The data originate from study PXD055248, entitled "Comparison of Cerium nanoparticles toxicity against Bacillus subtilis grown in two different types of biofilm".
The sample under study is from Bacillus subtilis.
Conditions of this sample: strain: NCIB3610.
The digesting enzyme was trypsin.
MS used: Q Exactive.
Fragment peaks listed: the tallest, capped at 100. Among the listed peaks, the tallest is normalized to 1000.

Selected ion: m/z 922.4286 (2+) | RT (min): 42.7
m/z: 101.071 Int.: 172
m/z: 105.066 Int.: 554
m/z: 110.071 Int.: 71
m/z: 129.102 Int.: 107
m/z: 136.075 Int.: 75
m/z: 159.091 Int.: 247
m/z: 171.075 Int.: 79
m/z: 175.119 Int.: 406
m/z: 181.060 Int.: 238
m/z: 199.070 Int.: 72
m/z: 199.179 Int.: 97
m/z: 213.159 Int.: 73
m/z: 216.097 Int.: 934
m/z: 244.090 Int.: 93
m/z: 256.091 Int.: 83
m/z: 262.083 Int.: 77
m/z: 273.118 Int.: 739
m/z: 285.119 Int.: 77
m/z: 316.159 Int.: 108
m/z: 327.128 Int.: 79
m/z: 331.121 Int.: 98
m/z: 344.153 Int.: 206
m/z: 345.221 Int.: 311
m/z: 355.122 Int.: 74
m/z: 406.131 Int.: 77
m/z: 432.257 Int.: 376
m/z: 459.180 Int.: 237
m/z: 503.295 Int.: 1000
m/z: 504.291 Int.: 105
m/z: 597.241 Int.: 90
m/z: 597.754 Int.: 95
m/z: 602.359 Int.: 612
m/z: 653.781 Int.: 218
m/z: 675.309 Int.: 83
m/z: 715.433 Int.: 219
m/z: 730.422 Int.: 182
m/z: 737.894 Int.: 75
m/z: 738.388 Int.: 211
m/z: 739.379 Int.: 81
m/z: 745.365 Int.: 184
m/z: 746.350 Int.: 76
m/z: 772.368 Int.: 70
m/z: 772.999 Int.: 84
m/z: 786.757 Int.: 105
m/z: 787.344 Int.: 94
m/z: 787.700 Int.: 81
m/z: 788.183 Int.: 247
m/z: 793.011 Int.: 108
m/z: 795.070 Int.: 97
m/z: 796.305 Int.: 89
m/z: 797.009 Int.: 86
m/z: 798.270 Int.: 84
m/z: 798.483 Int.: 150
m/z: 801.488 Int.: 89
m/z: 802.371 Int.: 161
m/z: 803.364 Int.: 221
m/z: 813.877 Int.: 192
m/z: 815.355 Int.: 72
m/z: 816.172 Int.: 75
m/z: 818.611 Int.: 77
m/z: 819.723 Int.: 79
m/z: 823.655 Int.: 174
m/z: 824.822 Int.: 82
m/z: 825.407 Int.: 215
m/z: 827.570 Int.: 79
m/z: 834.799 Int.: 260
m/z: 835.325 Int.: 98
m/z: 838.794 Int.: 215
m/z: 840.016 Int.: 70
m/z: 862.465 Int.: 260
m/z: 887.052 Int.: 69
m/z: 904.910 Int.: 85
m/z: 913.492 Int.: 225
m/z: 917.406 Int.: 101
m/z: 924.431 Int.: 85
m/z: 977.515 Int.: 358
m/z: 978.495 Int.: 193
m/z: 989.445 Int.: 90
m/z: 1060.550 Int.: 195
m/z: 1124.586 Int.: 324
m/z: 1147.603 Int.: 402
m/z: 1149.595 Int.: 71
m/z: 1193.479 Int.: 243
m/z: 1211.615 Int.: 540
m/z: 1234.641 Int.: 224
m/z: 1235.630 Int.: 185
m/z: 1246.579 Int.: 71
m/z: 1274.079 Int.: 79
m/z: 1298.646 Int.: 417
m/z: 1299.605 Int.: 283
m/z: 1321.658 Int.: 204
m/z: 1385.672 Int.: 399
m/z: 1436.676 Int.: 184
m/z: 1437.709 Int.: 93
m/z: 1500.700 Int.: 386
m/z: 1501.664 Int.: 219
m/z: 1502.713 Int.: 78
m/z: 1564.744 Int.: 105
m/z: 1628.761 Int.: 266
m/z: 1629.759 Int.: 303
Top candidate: SQGADSSSFDM[Oxidation]IVASGLR
How sure: 0.99
Next best: none close
Modifications: oxidation on M11
Elemental formula: C75H122N22O30S
Error: +0.5 ppm
Matched intensity: 50%
Backbone bonds with an ion: 15 of 17
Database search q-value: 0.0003
Source protein: Uncharacterized peptidase YqhT (yqhT, P54518)
Neutral mass: 1842.843 Da
Residues the ladder does not order: S1-Q2, G16-L17
Fragment assignments: 101.071 (imm. Q), 175.119 (y1), 199.070 (b2-NH3), 213.159 (internal IV), 216.097 (b2), 256.091 (b3-NH3), 273.118 (b3), 316.159 (a4), 327.128 (b4-NH3), 344.153 (b4), 345.221 (y3), 432.257 (y4), 459.180 (b5), 503.295 (y5), 602.359 (y6), 715.433 (y7), 798.483 (y8-CH4SO), 862.465 (y8), 977.515 (y9), 1124.586 (y10), 1147.603 (y11-CH4SO), 1211.615 (y11), 1234.641 (y12-CH4SO), 1298.646 (y12), 1385.672 (y13), 1500.700 (y14), 1628.761 (y16), 1629.759 (y16 13C)